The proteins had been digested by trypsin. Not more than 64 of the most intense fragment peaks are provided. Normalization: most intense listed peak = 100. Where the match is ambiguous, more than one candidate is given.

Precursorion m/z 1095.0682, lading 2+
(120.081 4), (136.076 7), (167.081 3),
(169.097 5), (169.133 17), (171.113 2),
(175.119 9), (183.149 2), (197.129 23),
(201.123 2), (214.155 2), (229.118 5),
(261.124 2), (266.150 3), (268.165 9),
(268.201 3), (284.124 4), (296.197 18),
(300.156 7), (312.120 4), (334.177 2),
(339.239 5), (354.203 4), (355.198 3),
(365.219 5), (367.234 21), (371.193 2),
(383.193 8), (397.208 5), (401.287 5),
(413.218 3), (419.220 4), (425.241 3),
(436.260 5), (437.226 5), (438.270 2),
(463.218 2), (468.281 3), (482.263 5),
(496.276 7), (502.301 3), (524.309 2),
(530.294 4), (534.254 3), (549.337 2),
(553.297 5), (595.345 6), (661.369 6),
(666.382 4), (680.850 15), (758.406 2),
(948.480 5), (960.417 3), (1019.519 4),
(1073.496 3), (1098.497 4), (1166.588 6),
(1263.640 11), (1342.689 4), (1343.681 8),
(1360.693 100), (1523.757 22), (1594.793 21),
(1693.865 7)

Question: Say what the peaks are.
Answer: 1360.693 (y12), 197.129 (int. PV), 1523.757 (y13), 1594.793 (y14), 367.234 (int. APVV), 296.197 (int. PVV), 169.133 (int. PV-CO), 680.850 (y12(2+)), 1263.640 (y11), 175.119 (y1), 268.165 (int. APV), 383.193 (int. DAPV), 136.076 (Y immonium), 1693.865 (y15), 496.276 (b5), 300.156 (b3), 595.345 (b6), 661.369 (y5), 1166.588 (y10), 948.480 (y8), 169.097 (int. AP), 401.287 (y3), 229.118 (b2), 397.208 (b4), 530.294 (int. PVVAY), 666.382 (b7), 1342.689 (y12-H2O), 284.124 (int. DAP), 120.081 (F immonium), 1019.519 (y9), 413.218 (int. PPFA), 468.281 (a5), 171.113 (int. VA), 201.123 (a2), 334.177 (int. VAY), 261.124 (int. YP)

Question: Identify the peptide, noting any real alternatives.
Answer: LDAPVVAYPPFAGTEMELLR
Confidence: 0.99
Alternatives: n/a

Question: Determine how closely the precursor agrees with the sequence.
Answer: The theoretical m/z is 1095.0692, which gives an error of -0.9 ppm.

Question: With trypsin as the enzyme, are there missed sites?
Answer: Count: 0.

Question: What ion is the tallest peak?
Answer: The ion y12 gives the peak at m/z 1360.693; it corresponds to the last 12 residues (PPFAGTEMELLR), charge 1+.